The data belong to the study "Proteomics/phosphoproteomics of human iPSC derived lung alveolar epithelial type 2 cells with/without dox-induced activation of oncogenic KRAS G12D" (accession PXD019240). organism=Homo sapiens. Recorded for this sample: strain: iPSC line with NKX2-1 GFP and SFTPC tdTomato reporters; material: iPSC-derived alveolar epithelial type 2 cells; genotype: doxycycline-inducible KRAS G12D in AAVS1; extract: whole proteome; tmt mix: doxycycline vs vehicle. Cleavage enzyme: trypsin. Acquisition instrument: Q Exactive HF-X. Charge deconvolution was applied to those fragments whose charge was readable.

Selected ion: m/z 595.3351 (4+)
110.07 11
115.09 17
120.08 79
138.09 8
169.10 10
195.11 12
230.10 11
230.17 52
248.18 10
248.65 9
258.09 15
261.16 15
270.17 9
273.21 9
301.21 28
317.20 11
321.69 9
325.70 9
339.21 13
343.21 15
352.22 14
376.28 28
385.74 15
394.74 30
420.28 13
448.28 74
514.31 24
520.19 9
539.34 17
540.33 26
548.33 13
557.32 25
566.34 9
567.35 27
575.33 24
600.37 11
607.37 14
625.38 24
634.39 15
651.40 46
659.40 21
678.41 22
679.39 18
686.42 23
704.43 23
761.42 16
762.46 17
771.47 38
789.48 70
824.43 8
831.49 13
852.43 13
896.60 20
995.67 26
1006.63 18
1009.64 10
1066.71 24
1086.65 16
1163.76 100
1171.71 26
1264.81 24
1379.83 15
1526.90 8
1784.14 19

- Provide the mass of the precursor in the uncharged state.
  M = (m/z − 1.00728) × 4 = 2377.311 Da.

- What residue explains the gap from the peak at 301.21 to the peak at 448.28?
  The match is phenylalanine (F): gap 147.07, residue mass 147.07.

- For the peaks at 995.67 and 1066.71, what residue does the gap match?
  Spacing 71.04 -> alanine (A), residue mass 71.04.

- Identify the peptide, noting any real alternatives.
  [TMT6plex]-AFFPC[Carbamidomethyl]FDTPAVK[TMT6plex]YK[TMT6plex]
Chance of being right: 99%

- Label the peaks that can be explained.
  {"Imm-F": 120.08, "cleaved tag": 230.17, "a1": 273.21, "b1": 301.21, "y1": 376.28, "a2": 420.28, "b2": 448.28, "int PC[Carbamidomethyl]FD": 520.19, "y2": 539.34, "a3": 567.35, "a5": 824.43, "b5": 852.43, "y3": 896.60, "y4": 995.67, "y5": 1066.71, "y6": 1163.76, "y7": 1264.81, "y8": 1379.83, "y9": 1526.90}

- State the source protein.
  Aminopeptidase B (RNPEP, Q9H4A4), residues 177 to 190.

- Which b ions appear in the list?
  b1, b2 and b5.